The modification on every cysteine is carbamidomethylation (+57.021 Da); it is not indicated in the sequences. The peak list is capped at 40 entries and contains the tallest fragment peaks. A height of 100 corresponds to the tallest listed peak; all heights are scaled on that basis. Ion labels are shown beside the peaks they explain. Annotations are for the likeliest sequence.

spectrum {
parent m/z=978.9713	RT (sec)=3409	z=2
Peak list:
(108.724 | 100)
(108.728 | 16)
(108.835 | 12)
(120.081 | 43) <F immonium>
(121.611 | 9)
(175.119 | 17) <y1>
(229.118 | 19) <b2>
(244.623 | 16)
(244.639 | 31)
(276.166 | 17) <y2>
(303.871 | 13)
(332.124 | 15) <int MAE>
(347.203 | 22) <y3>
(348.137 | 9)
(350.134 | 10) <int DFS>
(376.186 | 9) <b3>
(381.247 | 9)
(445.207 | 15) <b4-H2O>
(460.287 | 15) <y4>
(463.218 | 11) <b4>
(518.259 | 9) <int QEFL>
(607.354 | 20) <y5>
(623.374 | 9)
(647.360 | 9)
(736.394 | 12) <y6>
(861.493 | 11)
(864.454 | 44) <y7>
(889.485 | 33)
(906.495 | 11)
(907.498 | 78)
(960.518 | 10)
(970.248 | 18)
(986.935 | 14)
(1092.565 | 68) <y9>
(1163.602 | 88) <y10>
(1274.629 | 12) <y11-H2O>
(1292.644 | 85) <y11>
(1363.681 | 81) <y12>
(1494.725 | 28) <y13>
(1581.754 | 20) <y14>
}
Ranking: {"LDFSMAEALN[Deamidated]QEFLATR": "firm"}
Modified residues: deamidation on N10; Molecular formula: C86H133N21O29S; Calculated monoisotopic mass: 1955.9299 Da; Precursor error: -0.9 ppm; Share of listed intensity explained: 62%; Bond coverage: 14 of 16; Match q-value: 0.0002; Protein match: Peripherin (PRPH, P41219); Species: Homo sapiens; Order taken from the database: L1-D2, L9-N10

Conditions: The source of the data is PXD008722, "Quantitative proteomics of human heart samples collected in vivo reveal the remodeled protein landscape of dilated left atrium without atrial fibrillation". Source species: Homo sapiens. Recorded for this sample: material: right atrium biopsy; clinical group: mitral valve regurgitation; fraction: 8. Cleaved with trypsin. Precursors were fragmented using HCD; instrument: Q Exactive.